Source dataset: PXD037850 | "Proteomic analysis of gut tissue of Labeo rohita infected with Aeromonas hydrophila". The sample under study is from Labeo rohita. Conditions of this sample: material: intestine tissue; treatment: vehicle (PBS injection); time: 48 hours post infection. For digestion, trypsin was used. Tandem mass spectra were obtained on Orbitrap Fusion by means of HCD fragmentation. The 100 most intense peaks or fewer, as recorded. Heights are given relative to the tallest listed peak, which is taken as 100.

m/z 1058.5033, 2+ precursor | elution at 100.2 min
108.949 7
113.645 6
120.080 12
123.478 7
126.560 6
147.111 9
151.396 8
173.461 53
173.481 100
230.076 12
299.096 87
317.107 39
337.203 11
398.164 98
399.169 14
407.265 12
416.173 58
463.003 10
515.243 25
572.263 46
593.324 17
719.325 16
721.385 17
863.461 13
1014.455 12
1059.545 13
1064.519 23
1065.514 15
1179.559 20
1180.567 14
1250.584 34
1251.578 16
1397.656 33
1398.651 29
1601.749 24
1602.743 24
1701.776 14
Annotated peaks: 147.111 (y1) | 407.265 (y3) | 593.324 (y5) | 721.385 (y6) | 863.461 (y8) | 1064.519 (y11) | 1179.559 (y12) | 1250.584 (y13) | 1397.656 (y14) | 1601.749 (y16) | 230.076 (b2) | 317.107 (b3) | 416.173 (b4) | 515.243 (b5) | 572.263 (b6) | 719.325 (b7) | 299.096 (b3-H2O) | 398.164 (b4-H2O) | 120.080 (immonium F) | 399.169 (b4-H2O 13C) | 1065.514 (y11 13C) | 1180.567 (y12 13C) | 1251.578 (y13 13C) | 1398.651 (y14 13C) | 1602.743 (y16 13C)
Ranked matches: {"[Carbamyl]-DASVVGFFADGGSAAQGEFLK": "90%"}
PTMs: carbamylation on the N-terminus
Theoretical neutral mass: 2114.9909 Da
Mass error: +0.5 ppm
Matched intensity: 74%
Backbone bonds with an ion: 14 of 20
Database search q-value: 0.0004
Measured neutral mass: 2114.992 Da